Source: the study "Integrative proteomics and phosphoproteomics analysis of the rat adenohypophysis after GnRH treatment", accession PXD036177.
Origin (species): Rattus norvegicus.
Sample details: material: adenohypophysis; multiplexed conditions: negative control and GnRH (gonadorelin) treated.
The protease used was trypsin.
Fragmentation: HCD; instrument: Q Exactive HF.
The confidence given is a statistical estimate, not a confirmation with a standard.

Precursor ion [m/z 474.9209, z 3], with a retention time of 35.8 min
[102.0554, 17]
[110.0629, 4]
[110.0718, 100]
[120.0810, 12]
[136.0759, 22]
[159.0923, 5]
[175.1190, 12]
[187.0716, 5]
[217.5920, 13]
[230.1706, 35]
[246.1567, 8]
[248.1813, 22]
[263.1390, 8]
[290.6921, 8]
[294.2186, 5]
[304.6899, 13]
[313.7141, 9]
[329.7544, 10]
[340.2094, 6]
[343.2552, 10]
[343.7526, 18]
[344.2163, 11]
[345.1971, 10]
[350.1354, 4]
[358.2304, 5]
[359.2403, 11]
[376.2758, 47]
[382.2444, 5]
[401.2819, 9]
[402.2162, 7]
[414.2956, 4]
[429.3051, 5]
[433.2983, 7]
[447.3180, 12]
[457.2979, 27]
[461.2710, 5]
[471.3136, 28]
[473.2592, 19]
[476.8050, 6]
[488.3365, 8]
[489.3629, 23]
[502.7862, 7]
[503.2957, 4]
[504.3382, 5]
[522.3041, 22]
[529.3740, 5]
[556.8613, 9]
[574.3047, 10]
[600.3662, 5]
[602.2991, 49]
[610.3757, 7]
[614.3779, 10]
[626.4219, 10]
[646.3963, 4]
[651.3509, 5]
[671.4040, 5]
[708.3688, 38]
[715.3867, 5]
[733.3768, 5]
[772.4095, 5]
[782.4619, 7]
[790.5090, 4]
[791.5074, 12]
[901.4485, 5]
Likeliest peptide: (tmt)-DQELGEYLAR
Confidence in the match: 99%
Formula: C59[13C]4H100N15[15N]O21 | Monoisotopic mass: 1421.7353 Da | Error: +3.9 ppm | Matched intensity: 33% | Bonds covered: 9 of 9 | Taxon: Rattus norvegicus | Residues whose order the peaks leave open: none
Ion assignments: 102.0554 [imm E], 136.0759 [imm Y], 175.1190 [y1], 230.1706 [intact tag], 246.1567 [y2], 345.1971 [b1], 350.1354 [internal-GEY], 359.2403 [y3], 473.2592 [b2], 522.3041 [y4], 574.3047 [a3], 602.2991 [b3], 651.3509 [y5], 708.3688 [y6], 715.3867 [b4], 772.4095 [b5], 901.4485 [b6]